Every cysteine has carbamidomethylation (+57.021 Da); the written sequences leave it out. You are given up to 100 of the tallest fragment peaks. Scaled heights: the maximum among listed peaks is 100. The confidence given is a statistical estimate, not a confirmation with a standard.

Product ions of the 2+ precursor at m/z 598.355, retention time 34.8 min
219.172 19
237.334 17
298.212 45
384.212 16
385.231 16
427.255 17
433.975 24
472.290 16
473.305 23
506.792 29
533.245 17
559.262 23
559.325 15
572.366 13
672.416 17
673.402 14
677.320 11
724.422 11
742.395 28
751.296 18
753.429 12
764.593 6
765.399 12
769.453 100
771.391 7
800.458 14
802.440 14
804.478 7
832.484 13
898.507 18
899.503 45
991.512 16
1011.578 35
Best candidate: AIIEPTVPLSR
Estimated probability: 99%
Formula: C54H94N14O16
Intensity explained: 40%
Bonds covered: 5 of 10
Taxon: Brucella abortus
Observed mass: 1194.695 Da
Residues the ladder does not order: A1-I2, T6-V7, P8-R11
Explained peaks: 472.290: y4 | 672.416: y6 +TV | 769.453: y7 +P | 385.231: y7++ | 898.507: y8 +E | 1011.578: y9 +I | 298.212: b3 +AII | 427.255: b4 +E | 724.422: b7 +PTV

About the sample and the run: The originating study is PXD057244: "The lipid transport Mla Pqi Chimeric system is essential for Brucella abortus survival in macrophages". The sample was taken from Brucella abortus. The sample: material: cell lysate; extract: Strep-tag affinity pull-down of MpcA (MagStrep XT beads). Peptides were generated by digestion with trypsin. Measurements were performed with timsTOF Pro as the instrument.